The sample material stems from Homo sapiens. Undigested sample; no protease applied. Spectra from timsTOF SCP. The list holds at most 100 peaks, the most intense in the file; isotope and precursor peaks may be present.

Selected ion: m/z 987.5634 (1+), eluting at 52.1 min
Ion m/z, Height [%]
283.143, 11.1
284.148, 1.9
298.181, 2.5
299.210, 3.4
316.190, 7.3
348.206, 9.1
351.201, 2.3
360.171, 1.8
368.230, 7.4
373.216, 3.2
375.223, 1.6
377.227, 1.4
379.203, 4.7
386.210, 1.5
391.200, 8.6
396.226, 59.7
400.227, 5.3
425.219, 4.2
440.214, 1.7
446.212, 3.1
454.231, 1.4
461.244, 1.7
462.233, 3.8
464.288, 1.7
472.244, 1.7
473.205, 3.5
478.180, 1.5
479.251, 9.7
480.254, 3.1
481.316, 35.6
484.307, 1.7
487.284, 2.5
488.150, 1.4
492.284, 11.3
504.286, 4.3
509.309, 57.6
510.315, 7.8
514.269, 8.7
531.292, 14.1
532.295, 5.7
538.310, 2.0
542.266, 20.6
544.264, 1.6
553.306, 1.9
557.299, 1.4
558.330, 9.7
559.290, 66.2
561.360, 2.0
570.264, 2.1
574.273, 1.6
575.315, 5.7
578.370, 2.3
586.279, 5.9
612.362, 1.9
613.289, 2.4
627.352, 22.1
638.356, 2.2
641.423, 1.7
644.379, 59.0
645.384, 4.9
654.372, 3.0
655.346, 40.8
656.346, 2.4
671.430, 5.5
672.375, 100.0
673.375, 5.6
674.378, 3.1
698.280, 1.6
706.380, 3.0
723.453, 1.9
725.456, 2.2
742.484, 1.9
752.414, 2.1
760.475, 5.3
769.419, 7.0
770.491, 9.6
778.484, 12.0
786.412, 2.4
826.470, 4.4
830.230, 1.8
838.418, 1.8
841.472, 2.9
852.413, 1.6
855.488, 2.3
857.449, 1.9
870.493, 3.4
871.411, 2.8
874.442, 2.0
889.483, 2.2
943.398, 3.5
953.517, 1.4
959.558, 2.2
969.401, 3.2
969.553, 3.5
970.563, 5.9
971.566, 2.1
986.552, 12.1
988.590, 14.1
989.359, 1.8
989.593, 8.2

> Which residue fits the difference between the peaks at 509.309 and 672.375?
Gap 163.066: tyrosine (Y), residue mass 163.063.

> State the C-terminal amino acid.
Valine [V].

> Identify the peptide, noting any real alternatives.
1) LPANLYPTV (confidence 0.99)

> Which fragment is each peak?
* 316.190 = y3
* 479.251 = y4
* 706.380 = y6
* 396.226 = b4
* 509.309 = b5
* 672.375 = b6
* 769.419 = b7
* 298.181 = y3-H2O
* 461.244 = y4-H2O
* 857.449 = y8-NH3
* 379.203 = b4-NH3
* 492.284 = b5-NH3
* 654.372 = b6-H2O
* 655.346 = b6-NH3
* 752.414 = b7-NH3
* 368.230 = a4
* 481.316 = a5
* 644.379 = a6
* 969.553 = precursor-H2O
* 283.143 = int PAN
* 391.200 = int NLY
* 462.233 = int ANLY
* 559.290 = int PANLY
* 656.346 = int PANLYP
* 284.148 = int PAN 13C
* 480.254 = y4 13C
* 510.315 = b5 13C
* 645.384 = a6 13C
* 673.375 = b6 13C
* 674.378 = b6 13C2

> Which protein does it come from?
Ran-binding protein 10 (RANBP10, Q6VN20), residues 196 to 204.

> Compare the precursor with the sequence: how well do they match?
Calculated m/z: 987.5510; error: +12.6 ppm.